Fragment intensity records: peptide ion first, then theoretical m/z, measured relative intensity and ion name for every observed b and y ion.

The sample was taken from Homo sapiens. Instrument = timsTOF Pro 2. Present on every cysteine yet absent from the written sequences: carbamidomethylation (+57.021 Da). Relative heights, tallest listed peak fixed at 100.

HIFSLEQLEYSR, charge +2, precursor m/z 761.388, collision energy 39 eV
251.150;100 = b2
425.214;94 = y3
727.377;83 = b6
855.436;63 = b7
1271.627;55 = y10
667.341;54 = y5
1037.526;41 = y8
1124.558;32 = y9
598.335;17 = b5

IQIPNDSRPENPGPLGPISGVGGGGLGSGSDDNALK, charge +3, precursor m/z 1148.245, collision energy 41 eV
355.234;100 = b3
1013.016;85 = y23^2+
879.437;84 = y20^2+
1190.565;80 = y13
242.150;76 = b2
1070.063;62 = b21^2+
1269.159;46 = b27^2+
1304.608;39 = y15
814.923;31 = b15^2+
1133.543;27 = y12
1150.585;24 = b10
819.384;13 = y8

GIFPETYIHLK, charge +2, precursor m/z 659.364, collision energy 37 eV
1000.546;100 = y8
903.493;94 = y7
774.451;35 = y6
397.256;30 = y3
673.403;23 = y5
1147.615;21 = y9

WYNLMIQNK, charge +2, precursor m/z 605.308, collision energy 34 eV
389.214;100 = y3
860.466;89 = y7
577.277;82 = b4
502.298;74 = y4
746.423;58 = y6
350.150;57 = b2
464.193;53 = b3
633.339;48 = y5
1023.529;30 = y8
821.401;18 = b6

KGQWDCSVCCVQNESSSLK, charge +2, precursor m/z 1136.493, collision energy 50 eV
991.505;100 = y9
775.319;84 = b6
650.336;77 = y6
500.262;71 = b4
1311.567;69 = y11
434.261;47 = y4
1622.651;45 = b13
615.289;30 = b5
892.437;20 = y8

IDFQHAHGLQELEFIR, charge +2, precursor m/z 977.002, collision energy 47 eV
849.400;100 = b7
435.271;89 = y3
641.304;89 = b5
1047.583;89 = y8
677.398;87 = y5
1104.605;61 = y9
712.341;46 = b6
1312.701;44 = y11
376.187;43 = b3
1241.664;39 = y10

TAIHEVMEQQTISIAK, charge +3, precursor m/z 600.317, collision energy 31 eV
423.235;100 = b4
651.346;98 = b6
782.387;68 = b7
552.278;62 = b5
456.218;57 = b8^2+
418.266;56 = y4
757.388;39 = y13^2+
911.429;36 = b8
316.703;35 = y6^2+
760.456;35 = y7
331.234;31 = y3
520.247;31 = b9^2+
888.515;30 = y8
531.350;28 = y5
634.801;25 = b11^2+
632.398;24 = y6
584.277;20 = b10^2+
1017.557;13 = y9
1039.488;11 = b9

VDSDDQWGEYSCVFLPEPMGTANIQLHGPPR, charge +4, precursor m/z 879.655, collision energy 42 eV
857.938;100 = y16^2+
426.246;62 = y4
696.364;59 = y13^2+
744.891;58 = y14^2+
630.844;52 = y12^2+
516.291;48 = y9^2+
809.412;48 = y15^2+
914.480;47 = y17^2+
804.448;45 = y7
1102.612;43 = y10
660.247;35 = b6
532.189;33 = b5
563.305;33 = y5
846.326;31 = b7
1282.486;31 = b11
988.015;28 = y18^2+
1032.391;28 = b9
917.532;25 = y8
1260.681;22 = y12
903.348;15 = b8
551.809;15 = y10^2+
1541.585;15 = b13

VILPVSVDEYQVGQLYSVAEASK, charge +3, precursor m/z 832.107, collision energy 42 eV
691.362;100 = y7
213.160;93 = b2
967.509;88 = y9
609.397;87 = b6
854.425;87 = y8
434.225;84 = y4
305.182;81 = y3
326.244;81 = b3
1141.581;67 = y21^2+
626.333;65 = y12^2+
522.365;63 = b5
986.979;63 = y18^2+
604.330;62 = y6
690.362;59 = y13^2+
823.492;54 = b8
423.297;50 = b4
1251.658;48 = y12
708.465;47 = b7
836.415;43 = y15^2+
1095.568;36 = y10
505.262;34 = y5
1152.589;32 = y11
1399.747;31 = b13
1115.598;25 = b10
952.535;14 = b9